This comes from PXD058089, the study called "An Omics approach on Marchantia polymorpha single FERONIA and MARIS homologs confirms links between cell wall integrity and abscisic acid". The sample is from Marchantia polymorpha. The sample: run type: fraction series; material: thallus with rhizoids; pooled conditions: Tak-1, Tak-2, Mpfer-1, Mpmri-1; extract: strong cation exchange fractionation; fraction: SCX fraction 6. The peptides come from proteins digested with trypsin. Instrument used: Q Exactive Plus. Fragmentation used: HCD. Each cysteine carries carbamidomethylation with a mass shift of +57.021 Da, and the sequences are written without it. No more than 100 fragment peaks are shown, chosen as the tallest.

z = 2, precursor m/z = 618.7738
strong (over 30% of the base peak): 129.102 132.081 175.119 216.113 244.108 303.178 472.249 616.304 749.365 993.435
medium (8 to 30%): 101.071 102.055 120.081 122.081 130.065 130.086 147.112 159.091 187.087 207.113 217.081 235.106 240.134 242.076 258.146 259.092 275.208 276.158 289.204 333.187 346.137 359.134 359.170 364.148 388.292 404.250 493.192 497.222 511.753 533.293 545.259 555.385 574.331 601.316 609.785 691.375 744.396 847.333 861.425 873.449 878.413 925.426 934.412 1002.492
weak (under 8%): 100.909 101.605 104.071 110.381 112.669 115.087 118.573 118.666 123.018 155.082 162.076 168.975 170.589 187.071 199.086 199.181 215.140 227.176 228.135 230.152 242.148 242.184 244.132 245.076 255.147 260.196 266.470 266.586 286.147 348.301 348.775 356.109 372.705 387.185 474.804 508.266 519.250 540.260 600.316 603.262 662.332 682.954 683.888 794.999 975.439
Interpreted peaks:
* 147.112 = y1 +K
* 276.158 = y2 +E
* 404.250 = y3 +K
* 533.293 = y4 +E
* 662.332 = y5 +E
* 749.365 = y6 +S
* 878.413 = y7 +E
* 993.435 = y8 +D
* 497.222 = y8^2+
* 244.108 = b2 +GW
* 359.134 = b3 +D
* 129.102 = y1-18
* 130.086 = y1-17
* 258.146 = y2-18
* 216.113 = a2
* 387.185 = internal-EEK
* 102.055 = imm. E
* 159.091 = imm. W
Suggested sequence: GWDESEEKEK
Match confidence: firm, 99%
Modifications: none
Molecular formula: C52H77N13O22
Mass error: +2.0 ppm
Intensity explained: 35%
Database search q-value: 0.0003
Source protein: phospholipid:diacylglycerol acyltransferase (AXG93_3310s1040, A0A176W2L9)
Taxon: Marchantia polymorpha